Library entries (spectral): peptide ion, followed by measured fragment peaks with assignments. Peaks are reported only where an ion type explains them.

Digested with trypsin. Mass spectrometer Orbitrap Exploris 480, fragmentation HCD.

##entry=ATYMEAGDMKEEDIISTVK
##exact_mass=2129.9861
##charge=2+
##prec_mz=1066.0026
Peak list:
129.102/70 y1-H2O
130.086/21 y1-NH3
136.076/90 imm Y
147.113/58 y1
173.092/14 b2
246.181/41 y2
261.090/15 internal ME
318.145/100 b3-H2O
332.128/17 internal MEA
336.155/58 b3
347.228/33 y3
424.155/16 internal YME
434.261/89 y4
467.197/25 b4
547.346/34 y5
578.227/19 b5-H2O
596.238/37 b5
649.265/20 b6-H2O
660.429/42 y6
667.270/21 b6
736.290/35 b13++
768.386/29 y14++
768.885/31 y14++ M+1
775.465/17 y7
792.833/19 b14++
832.909/24 y15++
839.320/27 b8
898.427/40 y16++
898.927/49 y16++ M+1
904.507/19 y8
979.959/49 y17++
1033.539/48 y9
1057.004/43 prec-H2O++
1057.496/69 prec-NH3++
1161.634/49 y10
1227.506/15 b11
1292.677/53 y11
1407.709/26 y12
1464.727/85 y13
1471.570/46 b13
1535.764/69 y14
1584.661/30 b14
1664.813/38 y15
Confidence: almost certain, 99%

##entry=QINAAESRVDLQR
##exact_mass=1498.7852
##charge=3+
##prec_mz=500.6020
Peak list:
101.071/6 a1
102.055/4 imm E
158.092/6 y1-NH3
175.119/14 y1
214.155/21 a2
224.139/6 b2-H2O
225.122/6 b2-NH3
242.151/5 b2
339.166/18 b3-NH3
410.204/5 b4-NH3
416.262/11 y3
437.248/31 y7++
492.765/3 y8-H2O++
494.599/88 prec-H2O+++
531.289/3 y4
533.770/4 b10-H2O++
537.289/45 y9++
572.807/31 y10++
621.315/15 y11-NH3++
629.828/100 y11++
Confidence: almost certain, 99%

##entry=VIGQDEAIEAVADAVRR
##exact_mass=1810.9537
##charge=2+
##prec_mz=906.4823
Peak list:
175.119/68 y1
185.164/10 a2
242.186/19 a3
501.325/60 y4
585.829/16 y11++
650.353/71 y12++
713.345/8 b7
800.410/26 y15++
826.416/8 b8
857.483/20 y8
897.493/100 prec-H2O++
955.462/9 b9
969.506/12 y9-NH3
986.531/8 y9
1026.512/9 b10
1125.565/9 b11
1311.644/11 b13
1637.871/21 b16
Confidence: almost certain, 99%